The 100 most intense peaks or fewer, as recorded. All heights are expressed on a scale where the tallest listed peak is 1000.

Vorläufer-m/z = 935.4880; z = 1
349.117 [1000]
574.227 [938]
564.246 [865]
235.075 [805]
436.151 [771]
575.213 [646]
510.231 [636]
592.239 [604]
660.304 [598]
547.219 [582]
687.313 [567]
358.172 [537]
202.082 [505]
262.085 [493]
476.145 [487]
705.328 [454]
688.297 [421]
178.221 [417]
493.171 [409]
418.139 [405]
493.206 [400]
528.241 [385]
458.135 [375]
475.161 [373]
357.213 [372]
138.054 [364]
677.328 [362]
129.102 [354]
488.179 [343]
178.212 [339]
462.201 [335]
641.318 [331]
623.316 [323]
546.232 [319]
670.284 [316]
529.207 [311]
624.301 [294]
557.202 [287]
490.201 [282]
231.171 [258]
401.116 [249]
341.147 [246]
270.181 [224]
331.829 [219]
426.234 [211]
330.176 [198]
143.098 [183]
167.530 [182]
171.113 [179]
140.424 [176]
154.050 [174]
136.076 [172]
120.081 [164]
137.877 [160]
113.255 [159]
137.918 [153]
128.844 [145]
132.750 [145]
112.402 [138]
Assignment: SM[+15.9949]NSGVLLV, secure, 99%
Mods: oxidation on M2
Formula: C39H70N10O14S
Precursor mass error: +1.4 ppm
Share of listed intensity explained: 49%
Bond coverage: 6 of 8
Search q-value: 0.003
Source protein: Fibroblast growth factor receptor 1 (FGFR1, P11362)
Residues: 436-444
Observed mass: 934.481 Da
Order not fixed by the main ion series: S1-M2, L8-V9
Peaks accounted for:
231.17 → y2
235.08 → b2
270.18 → internal-GVL
349.12 → b3
357.21 → internal-SGVL
358.17 → internal-NSGV
418.14 → b4-H2O
436.15 → b4
475.16 → b5-H2O
476.15 → b5-NH3
493.17 → b5
528.24 → b6-CH4SO
564.25 → a6
574.23 → b6-H2O
575.21 → b6-NH3
592.24 → b6
677.33 → a7
687.31 → b7-H2O
688.30 → b7-NH3
705.33 → b7

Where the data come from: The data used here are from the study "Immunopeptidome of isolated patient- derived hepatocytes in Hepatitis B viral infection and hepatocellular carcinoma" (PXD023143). The analysed material came from Homo sapiens. The sample: extract: HLA-I bound peptides (immunoprecipitation). The analysis was done without digesting the sample with a protease. Tandem mass spectra were obtained on Orbitrap Fusion Lumos by means of HCD fragmentation.